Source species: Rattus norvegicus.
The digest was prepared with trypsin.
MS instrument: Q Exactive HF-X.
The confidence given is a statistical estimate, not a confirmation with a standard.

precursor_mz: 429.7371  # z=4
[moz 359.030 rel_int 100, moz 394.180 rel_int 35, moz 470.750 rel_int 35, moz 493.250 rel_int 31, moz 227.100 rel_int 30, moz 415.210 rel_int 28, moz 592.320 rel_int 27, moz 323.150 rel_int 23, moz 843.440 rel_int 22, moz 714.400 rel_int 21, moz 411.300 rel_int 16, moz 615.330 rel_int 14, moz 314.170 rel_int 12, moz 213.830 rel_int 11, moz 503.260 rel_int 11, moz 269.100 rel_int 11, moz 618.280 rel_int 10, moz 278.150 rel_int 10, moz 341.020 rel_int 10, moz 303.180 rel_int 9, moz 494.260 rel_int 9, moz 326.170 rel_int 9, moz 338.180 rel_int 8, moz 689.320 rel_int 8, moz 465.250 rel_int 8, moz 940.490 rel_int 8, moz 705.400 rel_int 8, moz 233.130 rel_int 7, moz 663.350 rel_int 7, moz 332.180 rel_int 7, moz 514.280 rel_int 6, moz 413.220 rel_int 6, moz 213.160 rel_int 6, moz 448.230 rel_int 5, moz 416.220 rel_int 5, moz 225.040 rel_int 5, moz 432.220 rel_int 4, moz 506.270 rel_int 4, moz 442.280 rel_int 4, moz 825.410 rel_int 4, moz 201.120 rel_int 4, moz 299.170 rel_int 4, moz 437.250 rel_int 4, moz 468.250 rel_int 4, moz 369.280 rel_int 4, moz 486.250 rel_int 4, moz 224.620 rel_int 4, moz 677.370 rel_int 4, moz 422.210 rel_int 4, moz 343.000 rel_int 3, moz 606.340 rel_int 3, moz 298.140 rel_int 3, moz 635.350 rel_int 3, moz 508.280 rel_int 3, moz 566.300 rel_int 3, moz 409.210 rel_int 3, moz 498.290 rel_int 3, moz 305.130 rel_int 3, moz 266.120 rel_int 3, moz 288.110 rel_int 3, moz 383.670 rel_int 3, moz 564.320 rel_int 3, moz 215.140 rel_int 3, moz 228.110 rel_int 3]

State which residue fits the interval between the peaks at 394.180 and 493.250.
The distance between the peaks is 99.070, which fits the residue mass of valine (V), 99.068.

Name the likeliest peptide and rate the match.
GHQAVVLAPEVTVHMK
Assignment confidence: firm, 99%

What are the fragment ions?
394.18: b4+ | 470.75: y8++ | 493.25: b5+ | 415.21: y3+ | 592.32: b6+ | 323.15: b3+ | 843.44: y7+ | 714.40: y6+ | 615.33: y5+ | 314.17: y8+++ | 278.15: y2+ | 326.17: int. PEV | 338.18: int. TVH | 940.49: y8+ | 705.40: b7+ | 663.35: int. PEVTVH | 514.28: y4+ | 413.22: y7-H2O++ | 213.16: int. VL | 506.27: y9++ | 299.17: int. QAV | 437.25: b9++ | 298.14: int. APE | 305.13: b3-H2O+

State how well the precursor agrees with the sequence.
Computed m/z 429.7370, giving +0.3 ppm error.

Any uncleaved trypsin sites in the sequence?
No site was missed.